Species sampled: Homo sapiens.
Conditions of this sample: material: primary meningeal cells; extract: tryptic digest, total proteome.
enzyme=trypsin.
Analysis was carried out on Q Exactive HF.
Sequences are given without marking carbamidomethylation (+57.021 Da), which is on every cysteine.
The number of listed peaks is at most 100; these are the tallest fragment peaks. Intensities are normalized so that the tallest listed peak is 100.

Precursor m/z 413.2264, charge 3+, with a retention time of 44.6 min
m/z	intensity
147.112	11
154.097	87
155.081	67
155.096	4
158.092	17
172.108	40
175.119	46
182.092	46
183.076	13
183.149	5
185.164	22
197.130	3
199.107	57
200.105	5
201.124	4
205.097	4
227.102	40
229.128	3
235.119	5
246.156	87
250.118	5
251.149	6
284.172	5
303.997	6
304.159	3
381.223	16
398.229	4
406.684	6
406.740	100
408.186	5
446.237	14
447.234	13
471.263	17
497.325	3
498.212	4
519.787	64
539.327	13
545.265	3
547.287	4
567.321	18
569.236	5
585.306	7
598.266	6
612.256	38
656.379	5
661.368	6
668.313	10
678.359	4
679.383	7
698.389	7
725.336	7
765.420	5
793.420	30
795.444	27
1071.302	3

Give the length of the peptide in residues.
Number of residues: 11.

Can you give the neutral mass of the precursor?
Taking the proton mass 1.00728 off the m/z and then multiplying by 3 gives 1236.657 Da.

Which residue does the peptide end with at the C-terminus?
R, that is, arginine.

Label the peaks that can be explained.
* 175.119 = y(1)
* 246.156 = y(2)
* 446.237 = y(4)
* 406.740 = y(7)^2
* 471.263 = y(8)^2
* 519.787 = y(9)^2
* 200.105 = b(2)
* 158.092 = y(1)-NH3
* 229.128 = y(2)-NH3
* 585.306 = y(5)-NH3
* 698.389 = y(6)-NH3
* 795.444 = y(7)-NH3
* 398.229 = y(7)-NH3^2
* 182.092 = b(2)-H2O
* 183.076 = b(2)-NH3
* 408.186 = b(4)-H2O
* 172.108 = a(2)
* 199.107 = internal-PE-CO
* 227.102 = internal-PE
* 567.321 = internal-PLRAE

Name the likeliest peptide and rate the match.
QAPEPLRAEAR
Estimated probability: 99%

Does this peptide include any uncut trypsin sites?
Cleavage was missed after R7, for a total of 1.

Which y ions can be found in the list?
y1, y2, y4, y7, y8 and y9.

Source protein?
Nestin (NES, P48681), residues 423 to 433.

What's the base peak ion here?
m/z 406.740 is identified as y(7)^2, representing the last 7 residues (PLRAEAR), charge 2+.